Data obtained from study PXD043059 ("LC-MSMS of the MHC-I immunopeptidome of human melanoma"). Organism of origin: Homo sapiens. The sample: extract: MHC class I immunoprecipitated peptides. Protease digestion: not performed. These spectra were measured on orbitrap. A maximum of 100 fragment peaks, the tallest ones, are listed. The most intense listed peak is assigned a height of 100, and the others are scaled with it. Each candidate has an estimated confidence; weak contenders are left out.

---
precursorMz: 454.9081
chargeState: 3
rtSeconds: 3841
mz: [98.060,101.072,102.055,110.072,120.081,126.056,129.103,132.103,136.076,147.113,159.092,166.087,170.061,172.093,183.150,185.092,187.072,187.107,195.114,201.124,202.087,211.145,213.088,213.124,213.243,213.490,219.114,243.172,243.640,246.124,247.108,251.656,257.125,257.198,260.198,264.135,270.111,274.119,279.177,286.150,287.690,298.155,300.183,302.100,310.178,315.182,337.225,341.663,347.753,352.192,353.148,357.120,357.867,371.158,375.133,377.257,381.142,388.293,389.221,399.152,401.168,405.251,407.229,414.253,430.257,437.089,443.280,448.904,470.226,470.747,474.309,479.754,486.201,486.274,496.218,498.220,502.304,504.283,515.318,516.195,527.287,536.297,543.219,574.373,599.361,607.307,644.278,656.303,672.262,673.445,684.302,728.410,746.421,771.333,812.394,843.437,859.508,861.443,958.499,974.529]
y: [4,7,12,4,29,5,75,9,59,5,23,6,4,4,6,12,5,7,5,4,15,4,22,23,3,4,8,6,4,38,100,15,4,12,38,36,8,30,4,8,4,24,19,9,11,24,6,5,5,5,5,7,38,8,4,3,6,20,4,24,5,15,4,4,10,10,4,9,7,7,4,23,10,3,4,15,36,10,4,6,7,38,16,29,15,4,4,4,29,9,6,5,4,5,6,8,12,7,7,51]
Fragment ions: y1 +L 132.103 | y2 +K 260.198 | y3 +K 388.293 | y4 +W 574.373 | y4 2+ 287.690 | y5 +V 673.445 | y5 2+ 337.225 | y7 +GE 859.508 | y7 2+ 430.257 | y8 +D 974.529 | y9 2+ +P 536.297 | y9 3+ 357.867 | y2-NH3 243.172 | y4-NH3 2+ 279.177 | y9-H2O 2+ 527.287 | b2-H2O 274.119 | b4-H2O 486.201 | b5-H2O 543.219 | b6-H2O 672.262 | b7-H2O 771.333 | b10-H2O 2+ 607.307 | a1 101.072 | a2 264.135 | p-H2O 3+ 448.904 | int. PDG 270.111 | int. DGE 302.100 | int. PDGE 399.152 | int. DGEV 401.168 | int. VWK 414.253 | int. WKK 443.280 | int. PDGEV 498.220 | int. PDGEVW 684.302 | immonium E 102.055 | immonium Y 136.076 | immonium W 159.092
Proposed peptide: QYPDGEVWKKL
Confidence: 99%
Theoretical neutral mass: 1361.6980 Da
Error: +3.3 ppm
Protein: Mitochondrial enolase superfamily member 1 (ENOSF1, Q7L5Y1)
Protein positions: 427-437
Taxon: Homo sapiens
Stretches of unproven order: Q1-Y2, G5-E6